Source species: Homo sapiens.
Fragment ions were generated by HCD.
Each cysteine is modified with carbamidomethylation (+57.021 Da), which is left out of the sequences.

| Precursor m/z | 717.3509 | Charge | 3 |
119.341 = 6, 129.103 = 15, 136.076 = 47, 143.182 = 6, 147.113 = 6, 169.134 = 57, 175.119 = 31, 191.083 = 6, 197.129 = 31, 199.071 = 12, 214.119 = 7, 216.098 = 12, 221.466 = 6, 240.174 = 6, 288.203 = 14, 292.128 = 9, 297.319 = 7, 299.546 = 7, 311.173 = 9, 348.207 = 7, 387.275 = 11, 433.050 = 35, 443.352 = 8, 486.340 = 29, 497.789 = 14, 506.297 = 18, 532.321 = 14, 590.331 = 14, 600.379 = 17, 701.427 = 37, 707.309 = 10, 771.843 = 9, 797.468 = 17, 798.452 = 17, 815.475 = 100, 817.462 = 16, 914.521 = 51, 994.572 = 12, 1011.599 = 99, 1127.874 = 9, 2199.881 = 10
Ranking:
1. YNKADDESSEPVNTNVVLR (confidence 99%)
PTMs: none
Chemical formula: C90H144N26O35
Precursor error: +1.0 ppm
Matched intensity: 69%
Species: Homo sapiens
Residues the ladder does not order: Y1-D6, E7-E10, P11-V12
Interpreted peaks:
| m/z | ion |
|---|---|
| 136.076 | Imm-Y |
| 169.134 | internal-PV-CO |
| 175.119 | y1 |
| 197.129 | internal-PV |
| 214.119 | internal-VN |
| 216.098 | internal-NT |
| 288.203 | y2 |
| 311.173 | internal-PVN |
| 387.275 | y3 |
| 486.340 | y4 |
| 497.789 | y9-NH3(2+) |
| 506.297 | y9(2+) |
| 600.379 | y5 |
| 701.427 | y6 |
| 707.309 | b6 |
| 797.468 | y7-H2O |
| 798.452 | y7-NH3 |
| 815.475 | y7 |
| 994.572 | y9-NH3 |
| 1011.599 | y9 |